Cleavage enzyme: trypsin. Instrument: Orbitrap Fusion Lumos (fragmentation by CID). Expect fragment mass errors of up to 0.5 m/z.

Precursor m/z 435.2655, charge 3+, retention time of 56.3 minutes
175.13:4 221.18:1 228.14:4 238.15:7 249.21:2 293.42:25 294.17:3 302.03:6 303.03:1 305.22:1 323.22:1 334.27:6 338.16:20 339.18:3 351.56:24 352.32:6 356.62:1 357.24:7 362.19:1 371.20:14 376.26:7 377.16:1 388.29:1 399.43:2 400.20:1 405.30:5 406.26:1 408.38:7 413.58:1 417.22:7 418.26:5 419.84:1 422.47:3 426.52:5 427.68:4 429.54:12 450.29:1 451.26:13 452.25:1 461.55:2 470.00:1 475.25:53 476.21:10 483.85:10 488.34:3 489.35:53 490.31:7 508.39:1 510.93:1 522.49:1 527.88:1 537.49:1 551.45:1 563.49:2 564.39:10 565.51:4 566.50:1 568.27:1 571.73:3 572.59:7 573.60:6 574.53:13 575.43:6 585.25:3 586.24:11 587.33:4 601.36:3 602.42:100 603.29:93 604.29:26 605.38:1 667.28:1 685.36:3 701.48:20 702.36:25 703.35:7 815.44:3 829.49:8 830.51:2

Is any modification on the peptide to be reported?
Yes, the peptide is modified: a TMTpro tag on the N-terminus.

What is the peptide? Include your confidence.
[+304.2071]-ALLVQHYR
Est. probability: 0.99

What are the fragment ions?
- y(1), 175.13
- y(2), 338.16
- y(3), 475.25
- y(3)^2+, 238.15
- y(5), 702.36
- y(6), 815.44
- y(6)^2+, 408.38
- b(1), 376.26
- b(2), 489.35
- b(3), 602.42
- b(4), 701.48
- b(5), 829.49
- b(6)^2+, 483.85
- y(4)-NH3, 586.24
- y(5)-NH3, 685.36
- b(4)^2+ or y(5)^2+, 351.56
- prec-H2O^3+, 429.54
- b(1) iso1, 377.16
- y(3) iso1, 476.21
- b(2) iso1, 490.31
- y(4)-NH3 iso1, 587.33
- y(5) iso1, 703.35
- b(5) iso1, 830.51

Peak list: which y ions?
y1, y2, y3, y5 and y6.

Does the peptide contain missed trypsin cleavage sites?
No missed cleavages.

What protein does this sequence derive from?
UDP-N-acetylhexosamine pyrophosphorylase-like protein 1 (Uap1l1, B5DEH4), residues 426 to 433 (other genes whose proteins hold it: 1).